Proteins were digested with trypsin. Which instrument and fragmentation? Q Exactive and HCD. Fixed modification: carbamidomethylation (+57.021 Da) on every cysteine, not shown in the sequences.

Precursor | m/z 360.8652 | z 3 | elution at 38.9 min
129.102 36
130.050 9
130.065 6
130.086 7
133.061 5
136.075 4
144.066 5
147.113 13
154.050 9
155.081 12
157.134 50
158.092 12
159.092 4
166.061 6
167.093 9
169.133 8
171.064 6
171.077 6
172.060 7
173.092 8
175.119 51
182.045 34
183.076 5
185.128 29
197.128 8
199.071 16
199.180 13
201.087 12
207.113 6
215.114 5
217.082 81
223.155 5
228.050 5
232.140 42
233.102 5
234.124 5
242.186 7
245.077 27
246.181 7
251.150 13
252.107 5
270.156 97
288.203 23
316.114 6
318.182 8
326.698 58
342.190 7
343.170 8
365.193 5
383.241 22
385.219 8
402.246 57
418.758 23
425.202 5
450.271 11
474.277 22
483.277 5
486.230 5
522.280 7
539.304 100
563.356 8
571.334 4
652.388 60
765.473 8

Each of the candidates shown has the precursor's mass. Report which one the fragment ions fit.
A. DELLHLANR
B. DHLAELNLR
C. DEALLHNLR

C
Matched b and y ion counts: 4 for A, 4 for B and 13 for C.

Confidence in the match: 0.99
Assignments: 157.134 -> int AL-CO; 158.092 -> y1-NH3; 173.092 -> int EA-CO; 175.119 -> y1; 183.076 -> int EA-H2O; 185.128 -> int AL; 201.087 -> int EA; 217.082 -> a2; 223.155 -> int LH-CO; 245.077 -> b2; 251.150 -> int LH; 252.107 -> int HN; 270.156 -> y4^2; 288.203 -> y2; 316.114 -> b3; 318.182 -> y5-NH3^2; 326.698 -> y5^2; 365.193 -> int LHN; 383.241 -> y6^2; 385.219 -> y3-NH3; 402.246 -> y3; 418.758 -> y7^2; 474.277 -> y8-H2O^2; 483.277 -> y8^2; 522.280 -> y4-NH3; 539.304 -> y4; 652.388 -> y5; 765.473 -> y6